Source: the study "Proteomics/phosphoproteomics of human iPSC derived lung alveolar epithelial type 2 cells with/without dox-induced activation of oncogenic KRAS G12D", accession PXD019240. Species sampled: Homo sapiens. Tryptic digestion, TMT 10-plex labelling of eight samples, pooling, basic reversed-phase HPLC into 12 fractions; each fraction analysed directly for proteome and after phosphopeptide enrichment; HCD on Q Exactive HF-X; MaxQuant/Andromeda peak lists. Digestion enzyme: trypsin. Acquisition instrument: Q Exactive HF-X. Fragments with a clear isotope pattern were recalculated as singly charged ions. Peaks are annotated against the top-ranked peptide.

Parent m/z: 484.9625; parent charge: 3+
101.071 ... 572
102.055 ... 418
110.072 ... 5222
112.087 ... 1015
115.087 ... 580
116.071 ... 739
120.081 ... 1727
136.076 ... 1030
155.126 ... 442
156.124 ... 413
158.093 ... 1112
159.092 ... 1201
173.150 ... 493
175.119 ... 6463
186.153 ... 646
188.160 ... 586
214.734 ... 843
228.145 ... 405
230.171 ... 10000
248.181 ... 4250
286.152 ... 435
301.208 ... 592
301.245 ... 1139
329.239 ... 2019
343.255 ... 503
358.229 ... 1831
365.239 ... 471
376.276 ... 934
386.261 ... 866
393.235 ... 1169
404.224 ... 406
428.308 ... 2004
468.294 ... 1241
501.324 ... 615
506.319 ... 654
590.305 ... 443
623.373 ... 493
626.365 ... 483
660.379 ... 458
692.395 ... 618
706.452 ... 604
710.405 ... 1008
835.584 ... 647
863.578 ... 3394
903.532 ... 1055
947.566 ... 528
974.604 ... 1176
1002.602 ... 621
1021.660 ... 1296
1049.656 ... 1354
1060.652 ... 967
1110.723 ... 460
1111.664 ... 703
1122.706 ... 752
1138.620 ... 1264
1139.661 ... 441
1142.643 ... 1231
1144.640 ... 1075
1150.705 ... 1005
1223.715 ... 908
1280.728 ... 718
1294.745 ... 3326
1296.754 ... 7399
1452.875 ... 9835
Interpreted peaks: 175.119: y1 | 404.224: y3 | 590.305: y4 | 947.566: y5 | 1060.652: y6 | 393.235: b1 | 506.319: b2 | 863.578: b3 | 1049.656: b4 | 1150.705: b5 | 158.093: y1-NH3 | 286.152: y2-NH3 | 365.239: a1 | 835.584: a3 | 1021.660: a4 | 1122.706: a5 | 1452.875: prec | 101.071: imm. Q | 112.087: imm. R-NH3 | 136.076: imm. Y | 159.092: imm. W | 230.171: whole tag
Proposed sequence: [TMT6plex]-YIK[TMT6plex]WTQR
Posterior probability: 0.99
Mass error: +0.1 ppm; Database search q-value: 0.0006; Residues the ladder does not order: none